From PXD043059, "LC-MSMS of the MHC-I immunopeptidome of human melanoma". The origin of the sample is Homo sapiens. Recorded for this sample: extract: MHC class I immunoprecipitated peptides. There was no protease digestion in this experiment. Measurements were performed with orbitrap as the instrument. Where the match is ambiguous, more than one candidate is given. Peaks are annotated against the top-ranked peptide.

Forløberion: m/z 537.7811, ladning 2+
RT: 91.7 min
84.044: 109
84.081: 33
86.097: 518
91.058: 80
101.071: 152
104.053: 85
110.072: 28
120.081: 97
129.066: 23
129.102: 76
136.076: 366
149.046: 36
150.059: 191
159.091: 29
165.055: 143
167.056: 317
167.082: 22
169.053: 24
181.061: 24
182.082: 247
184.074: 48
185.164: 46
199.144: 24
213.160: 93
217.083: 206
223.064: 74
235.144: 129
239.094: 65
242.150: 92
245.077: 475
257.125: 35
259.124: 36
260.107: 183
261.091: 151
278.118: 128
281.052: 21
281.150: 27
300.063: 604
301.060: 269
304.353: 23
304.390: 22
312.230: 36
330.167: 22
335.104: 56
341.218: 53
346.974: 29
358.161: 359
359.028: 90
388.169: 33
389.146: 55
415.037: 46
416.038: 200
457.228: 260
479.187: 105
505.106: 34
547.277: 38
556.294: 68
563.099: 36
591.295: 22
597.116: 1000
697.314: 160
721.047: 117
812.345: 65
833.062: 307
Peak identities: 150.059 is y1 +M | 278.118 is y2 +Q | 245.077 is b2 +DE | 358.161 is b3 +L | 457.228 is b4 +V | 556.294 is b5 +V | 260.107 is y2-18 | 261.091 is y2-17 | 389.146 is y3-17 | 217.083 is a2 | 330.167 is a3 | 312.230 is LVV internal | 341.218 is VLQ internal | 84.044 is Imm-E-18 | 86.097 is Imm-L/I | 101.071 is Imm-Q | 104.053 is Imm-M
Top hit: DELVVLQQM (very high)
Modifications: none; Monoisotopic mass: 1073.5427 Da; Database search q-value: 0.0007; Protein: Protein disulfide isomerase CRELD1 (CRELD1, Q96HD1); Residues: 361-369; Order not fixed by the main ion series: D1-E2, L6-Q7